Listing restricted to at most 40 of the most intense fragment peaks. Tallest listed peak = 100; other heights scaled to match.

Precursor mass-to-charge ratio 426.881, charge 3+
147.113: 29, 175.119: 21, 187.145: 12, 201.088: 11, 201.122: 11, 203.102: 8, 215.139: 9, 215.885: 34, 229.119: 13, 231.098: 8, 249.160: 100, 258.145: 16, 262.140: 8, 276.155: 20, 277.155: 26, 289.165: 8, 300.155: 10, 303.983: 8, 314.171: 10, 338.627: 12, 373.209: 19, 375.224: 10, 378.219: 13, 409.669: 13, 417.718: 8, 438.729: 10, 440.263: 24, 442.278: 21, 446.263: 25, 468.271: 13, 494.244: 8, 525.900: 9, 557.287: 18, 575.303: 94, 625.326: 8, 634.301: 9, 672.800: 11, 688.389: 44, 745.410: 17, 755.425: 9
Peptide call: SSVEMPAHPAPR
Confidence: fairly confident
Could also be: nothing close
Chemical formula: C54H87N17O17S; Protein match: Ubiquitin carboxyl-terminal hydrolase 28 (USP28, A0A3Q1MAA7); Residues: 523-534; Protein's organism: Bos taurus; Precursor neutral mass: 1277.621 Da; Order taken from the database: S1-E4, P6-A7, P9-P11
Annotation:
175.119 y1
289.165 y5++
373.209 y7++
438.729 y8++
440.263 y4
494.244 y9-H2O++
745.410 y7

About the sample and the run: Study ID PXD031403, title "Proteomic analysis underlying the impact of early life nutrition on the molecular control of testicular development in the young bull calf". Species: Bos taurus. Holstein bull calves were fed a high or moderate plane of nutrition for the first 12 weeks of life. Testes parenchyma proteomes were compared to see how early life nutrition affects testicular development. Protein cleavage by trypsin. Spectra were acquired by HCD fragmentation; the instrument was Q Exactive.